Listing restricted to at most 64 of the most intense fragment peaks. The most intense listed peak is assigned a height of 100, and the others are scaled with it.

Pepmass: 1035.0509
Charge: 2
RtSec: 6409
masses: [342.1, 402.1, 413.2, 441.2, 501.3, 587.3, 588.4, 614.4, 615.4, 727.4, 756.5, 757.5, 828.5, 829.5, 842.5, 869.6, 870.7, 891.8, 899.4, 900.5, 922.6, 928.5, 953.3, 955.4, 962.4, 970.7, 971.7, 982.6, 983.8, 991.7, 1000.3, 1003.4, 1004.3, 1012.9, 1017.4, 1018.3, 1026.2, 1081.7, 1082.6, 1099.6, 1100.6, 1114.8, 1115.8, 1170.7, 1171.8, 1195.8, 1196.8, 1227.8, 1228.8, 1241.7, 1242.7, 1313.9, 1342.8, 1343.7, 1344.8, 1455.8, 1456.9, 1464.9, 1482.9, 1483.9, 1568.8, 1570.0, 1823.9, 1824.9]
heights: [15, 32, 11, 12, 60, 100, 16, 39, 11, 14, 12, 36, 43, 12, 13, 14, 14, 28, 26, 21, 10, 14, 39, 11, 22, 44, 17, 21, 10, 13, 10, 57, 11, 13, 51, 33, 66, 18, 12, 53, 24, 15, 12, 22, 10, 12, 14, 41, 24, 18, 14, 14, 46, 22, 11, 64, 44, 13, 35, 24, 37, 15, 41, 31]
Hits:
  (+57.02)-MVNVILDKEAAAGLPEDVK (prob. 70%)
Matched peaks: b_3+ 402.1, b_4+ 501.3, y_5+ 587.3, y_5+ isotope 588.4, b_5+ 614.4, b_5+ isotope 615.4, b_6+ 727.4, y_7+ 757.5, y_8+ 828.5, y_8+ isotope 829.5, b_7+ 842.5, y_17++ 891.8, y_9+ 899.4, y_10+ or b_8+ 970.7, precursor-H2O++ 1026.2, b_9-H2O+ or y_11-H2O+ 1081.7, y_11+ 1099.6, y_11+ isotope 1100.6, b_10+ 1170.7, b_10+ isotope 1171.8, y_12+ 1227.8, y_12+ isotope 1228.8, b_11+ 1241.7, b_11+ isotope 1242.7, y_13+ 1342.8, y_13+ isotope 1343.7, y_14+ 1455.8, y_14+ isotope 1456.9, b_14-H2O+ 1464.9, b_14+ 1482.9, b_14+ isotope 1483.9, y_15+ 1568.8, y_15+ isotope 1570.0, b_17+ 1823.9, b_17+ isotope 1824.9

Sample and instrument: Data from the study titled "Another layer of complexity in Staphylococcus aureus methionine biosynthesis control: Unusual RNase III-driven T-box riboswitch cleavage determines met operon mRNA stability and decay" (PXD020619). Origin (species): Staphylococcus aureus subsp. aureus str. Newman. Experimental condition: strain: Newman; material: cells; medium: chemically defined medium without methionine; treatment: methionine addition after methionine deprivation; dose: 10 mM methionine; time: 240 min after methionine addition; method: Orbitrap Elite, label-free. enzyme=trypsin. Fragmentation used: CID. Expect fragment mass errors of up to 0.5 m/z.